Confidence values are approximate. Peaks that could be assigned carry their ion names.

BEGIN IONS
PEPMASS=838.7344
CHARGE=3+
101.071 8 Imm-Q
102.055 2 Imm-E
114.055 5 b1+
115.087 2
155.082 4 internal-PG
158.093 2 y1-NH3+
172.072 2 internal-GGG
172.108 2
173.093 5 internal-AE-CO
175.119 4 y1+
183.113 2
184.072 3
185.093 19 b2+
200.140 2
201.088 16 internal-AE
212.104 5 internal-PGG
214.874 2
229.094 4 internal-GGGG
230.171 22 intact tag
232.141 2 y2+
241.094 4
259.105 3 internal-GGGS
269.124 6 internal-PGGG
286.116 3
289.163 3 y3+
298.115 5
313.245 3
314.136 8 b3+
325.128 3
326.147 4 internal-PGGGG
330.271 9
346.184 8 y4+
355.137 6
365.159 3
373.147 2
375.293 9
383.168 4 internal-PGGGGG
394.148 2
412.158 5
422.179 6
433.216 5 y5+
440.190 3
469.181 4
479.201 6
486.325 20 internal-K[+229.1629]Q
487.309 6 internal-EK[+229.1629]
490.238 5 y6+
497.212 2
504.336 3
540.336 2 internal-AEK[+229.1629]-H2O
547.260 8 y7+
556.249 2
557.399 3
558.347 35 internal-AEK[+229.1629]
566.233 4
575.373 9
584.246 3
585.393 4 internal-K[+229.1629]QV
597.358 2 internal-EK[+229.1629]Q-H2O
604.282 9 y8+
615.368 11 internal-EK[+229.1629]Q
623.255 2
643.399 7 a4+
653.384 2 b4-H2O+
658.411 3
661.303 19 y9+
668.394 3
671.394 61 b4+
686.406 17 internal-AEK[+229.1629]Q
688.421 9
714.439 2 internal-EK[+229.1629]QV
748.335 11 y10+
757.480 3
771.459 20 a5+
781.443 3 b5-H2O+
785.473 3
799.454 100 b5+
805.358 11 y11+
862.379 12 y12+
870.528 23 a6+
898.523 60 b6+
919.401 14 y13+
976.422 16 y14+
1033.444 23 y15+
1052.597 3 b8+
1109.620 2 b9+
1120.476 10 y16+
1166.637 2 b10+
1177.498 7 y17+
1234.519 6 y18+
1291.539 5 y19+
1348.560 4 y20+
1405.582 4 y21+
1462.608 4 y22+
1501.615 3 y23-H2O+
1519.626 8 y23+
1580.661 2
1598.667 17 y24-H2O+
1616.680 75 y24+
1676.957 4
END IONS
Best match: [+42.0106]-AAEK[+229.1629]QVPGGGGGGGSGGGGGSGGGGSGGGR
Certainty: almost certain
Alternatives: none in contention
Chemical formula: C95[13C]4H161N36[15N]O40
Mass error: +0.3 ppm
Share of listed intensity explained: 85%
Cleavages seen: 29 of 29
Taxon: Homo sapiens
Order not fixed by the main ion series: none

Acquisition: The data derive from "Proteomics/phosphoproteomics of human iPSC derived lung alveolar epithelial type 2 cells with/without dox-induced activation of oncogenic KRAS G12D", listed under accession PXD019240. The biological material was derived from Homo sapiens. Protease: trypsin. MS/MS acquired on Q Exactive HF-X. Fragment peaks have been charge-reduced to 1+ wherever their charge could be determined.